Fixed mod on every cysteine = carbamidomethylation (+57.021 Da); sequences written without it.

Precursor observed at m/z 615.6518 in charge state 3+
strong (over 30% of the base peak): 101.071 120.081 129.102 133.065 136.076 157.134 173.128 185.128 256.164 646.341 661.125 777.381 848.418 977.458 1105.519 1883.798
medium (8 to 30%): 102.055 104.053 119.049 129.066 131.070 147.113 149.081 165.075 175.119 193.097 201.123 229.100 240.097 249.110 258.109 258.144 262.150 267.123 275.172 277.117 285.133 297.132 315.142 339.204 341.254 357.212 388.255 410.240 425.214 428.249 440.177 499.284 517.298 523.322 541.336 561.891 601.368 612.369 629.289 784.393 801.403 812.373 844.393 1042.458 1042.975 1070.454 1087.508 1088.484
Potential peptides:
1. LAALTAAQQEAMEELQK (prob. 0.98)
Elemental formula: C78H133N21O28S | Calculated mass: 1843.9350 Da | Precursor mass error: -0.8 ppm | Cleavages seen: 13 of 16 | Taxon: Homo sapiens | Neutral mass: 1843.934 Da
Fragment matches:
ion	m/z
y1+ +K	147.113
y2+ +Q	275.172
y3+ +L	388.255
y4+ +E	517.298
y5+ +E	646.341
y6+ +M	777.381
y7+ +A	848.418
y8+ +E	977.458
y9+ +Q	1105.519
b2+ +LA	185.128
b3+ +A	256.164
b6+ +LTA	541.336
b7+ +A	612.369
y1-H2O+	129.102
y2-NH3+	258.144
y4-H2O+	499.284
y9-H2O+	1087.508
y9-NH3+	1088.484
b6-H2O+	523.322
a2+	157.134
int AALT	357.212
immonium Q	101.071
immonium E	102.055
immonium M	104.053

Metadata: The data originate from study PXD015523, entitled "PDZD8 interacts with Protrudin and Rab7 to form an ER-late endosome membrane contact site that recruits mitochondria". The analysed material came from Homo sapiens. Experimental condition: strain: HCT116; material: cells; treatment: DSP crosslinking; extract: immunoprecipitation, on-bead tryptic digest. Digestion protease: trypsin. Instrument for these spectra: Q Exactive Plus. The software merged each recognised isotope cluster into one peak at charge 1.